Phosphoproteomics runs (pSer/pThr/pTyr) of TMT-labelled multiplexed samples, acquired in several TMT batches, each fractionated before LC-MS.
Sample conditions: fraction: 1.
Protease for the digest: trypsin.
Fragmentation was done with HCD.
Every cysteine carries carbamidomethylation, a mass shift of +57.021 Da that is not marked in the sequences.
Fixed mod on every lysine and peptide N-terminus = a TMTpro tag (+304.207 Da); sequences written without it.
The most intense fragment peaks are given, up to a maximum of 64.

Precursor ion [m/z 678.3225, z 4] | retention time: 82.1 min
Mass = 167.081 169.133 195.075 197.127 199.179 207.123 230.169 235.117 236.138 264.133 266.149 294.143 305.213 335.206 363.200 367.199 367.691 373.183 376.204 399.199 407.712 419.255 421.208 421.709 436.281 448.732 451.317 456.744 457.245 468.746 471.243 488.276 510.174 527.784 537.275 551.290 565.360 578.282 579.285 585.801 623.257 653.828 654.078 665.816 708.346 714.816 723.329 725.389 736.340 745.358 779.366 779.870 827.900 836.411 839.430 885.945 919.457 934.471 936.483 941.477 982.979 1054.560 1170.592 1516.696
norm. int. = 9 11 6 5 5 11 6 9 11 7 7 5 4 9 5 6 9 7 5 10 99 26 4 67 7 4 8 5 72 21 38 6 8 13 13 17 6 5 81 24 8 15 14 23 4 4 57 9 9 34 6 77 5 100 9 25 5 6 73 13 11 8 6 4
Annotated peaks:
PV-CO internal	169.133
PV internal	197.127
PH-CO internal	207.123
PH internal	235.117
tag ion	305.213
y3²⁺	363.200
b1	419.255
y1	451.317
y5²⁺	468.746
DCPH internal	510.174
y6²⁺	537.275
a2	551.290
y2	565.360
b2	579.285
y7²⁺	585.801
parent-H3PO4⁴⁺	653.828
parent-H3PO4⁴⁺ 13C	654.078
y8²⁺	665.816
y9-NH3²⁺	714.816
y9²⁺	723.329
y3	725.389
b4-H3PO4	745.358
y10²⁺	779.870
y11-NH3²⁺	827.900
y11²⁺	836.411
y4	839.430
y12²⁺	885.945
y5-NH3	919.457
y13²⁺	934.471
y5	936.483
b6-H3PO4	941.477
b7-H3PO4	1054.560
y7	1170.592
Best match: NCPS[+79.9663]PVLIDCPHPNCNK (almost certain, 98%)
Elemental formula: C99[13C]14H183N28[15N]4O36PS3
Calculated monoisotopic mass: 2709.2724 Da
Bonds covered: 15 of 16
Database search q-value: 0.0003